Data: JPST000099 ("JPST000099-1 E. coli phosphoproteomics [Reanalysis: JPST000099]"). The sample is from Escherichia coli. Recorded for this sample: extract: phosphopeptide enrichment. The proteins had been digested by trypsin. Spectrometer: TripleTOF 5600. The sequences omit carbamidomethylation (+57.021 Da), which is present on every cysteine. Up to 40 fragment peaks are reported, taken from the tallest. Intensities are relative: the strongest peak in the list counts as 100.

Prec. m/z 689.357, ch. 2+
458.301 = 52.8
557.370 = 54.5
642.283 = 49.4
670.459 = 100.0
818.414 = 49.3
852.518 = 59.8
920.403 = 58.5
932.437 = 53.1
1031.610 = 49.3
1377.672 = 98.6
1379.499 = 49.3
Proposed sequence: DSGSDM[Oxidation]VLVGLLR
Reliability: 0.90
Mods: oxidation on M6 | Share of listed intensity explained: 47% | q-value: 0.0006 | Precursor neutral mass: 1376.699 Da | Stretches of unproven order: D1-S4, D5-V7, G10-R13
Annotation:
458.301  y4
557.370  y5
670.459  y6
920.403  b9
1031.610  y9